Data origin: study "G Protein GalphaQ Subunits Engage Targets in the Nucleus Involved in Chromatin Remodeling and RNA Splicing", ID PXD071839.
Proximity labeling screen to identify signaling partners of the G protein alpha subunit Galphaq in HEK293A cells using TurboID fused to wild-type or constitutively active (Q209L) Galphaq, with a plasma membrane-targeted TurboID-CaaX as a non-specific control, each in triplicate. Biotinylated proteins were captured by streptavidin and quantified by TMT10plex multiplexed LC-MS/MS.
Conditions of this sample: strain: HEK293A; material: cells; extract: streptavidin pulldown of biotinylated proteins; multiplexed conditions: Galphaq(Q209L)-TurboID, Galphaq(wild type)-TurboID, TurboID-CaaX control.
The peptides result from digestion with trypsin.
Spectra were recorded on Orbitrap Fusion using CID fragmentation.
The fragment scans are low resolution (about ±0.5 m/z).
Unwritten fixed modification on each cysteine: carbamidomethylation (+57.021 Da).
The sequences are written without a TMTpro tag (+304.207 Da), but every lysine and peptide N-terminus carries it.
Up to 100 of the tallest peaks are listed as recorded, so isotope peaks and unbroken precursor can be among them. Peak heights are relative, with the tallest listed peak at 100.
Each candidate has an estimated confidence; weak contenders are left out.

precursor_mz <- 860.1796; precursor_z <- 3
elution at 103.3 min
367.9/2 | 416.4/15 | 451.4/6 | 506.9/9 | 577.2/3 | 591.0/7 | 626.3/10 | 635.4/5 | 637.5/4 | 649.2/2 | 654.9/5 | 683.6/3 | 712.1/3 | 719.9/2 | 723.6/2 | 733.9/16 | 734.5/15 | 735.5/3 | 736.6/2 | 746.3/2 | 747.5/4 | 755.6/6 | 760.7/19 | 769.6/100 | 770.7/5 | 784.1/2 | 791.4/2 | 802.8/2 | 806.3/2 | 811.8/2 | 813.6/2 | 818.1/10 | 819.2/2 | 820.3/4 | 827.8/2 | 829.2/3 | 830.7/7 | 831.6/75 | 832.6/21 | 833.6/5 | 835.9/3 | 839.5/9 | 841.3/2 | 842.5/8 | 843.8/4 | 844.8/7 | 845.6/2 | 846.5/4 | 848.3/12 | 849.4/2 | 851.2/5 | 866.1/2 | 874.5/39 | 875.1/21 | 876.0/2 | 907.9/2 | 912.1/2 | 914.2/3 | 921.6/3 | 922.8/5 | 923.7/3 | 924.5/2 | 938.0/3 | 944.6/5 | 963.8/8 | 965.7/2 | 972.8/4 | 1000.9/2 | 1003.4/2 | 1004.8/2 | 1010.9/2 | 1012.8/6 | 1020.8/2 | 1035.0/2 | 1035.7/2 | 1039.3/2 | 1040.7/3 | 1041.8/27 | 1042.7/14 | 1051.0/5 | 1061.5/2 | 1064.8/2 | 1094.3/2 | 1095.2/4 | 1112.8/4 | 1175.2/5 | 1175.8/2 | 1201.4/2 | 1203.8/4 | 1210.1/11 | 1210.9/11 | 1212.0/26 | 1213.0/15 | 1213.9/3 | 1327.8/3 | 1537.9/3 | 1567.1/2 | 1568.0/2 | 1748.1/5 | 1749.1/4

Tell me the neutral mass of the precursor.
Multiplying (m/z − 1.00728) by 3 gives a neutral mass of 2577.517 Da.

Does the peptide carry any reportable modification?
No, there is none to report.

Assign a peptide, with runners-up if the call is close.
{"SSTKPAAGGTAPLPPWK": "99%"}

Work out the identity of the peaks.
637.5 [y2]; 734.5 [y3]; 831.6 [y4]; 416.4 [y4 2+]; 944.6 [y5]; 1041.8 [y6]; 1112.8 [y7]; 1327.8 [y10]; 1567.1 [y13]; 1094.3 [y16 2+]; 1012.8 [b4]; 506.9 [b4 2+]; 626.3 [b7 2+]; 683.6 [b9 2+]; 733.9 [b10 2+]; 1537.9 [b11]; 769.6 [b11 2+]; 818.1 [b12 2+]; 1748.1 [b13]; 874.5 [b13 2+]; 1064.8 [b16 2+]; 760.7 [b11-H2O 2+]; 832.6 [y4 isotope]; 1042.7 [y6 isotope]; 1568.0 [y13 isotope]; 1749.1 [b13 isotope]

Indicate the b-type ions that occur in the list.
b4, b7, b9, b10, b11, b12, b13 and b16.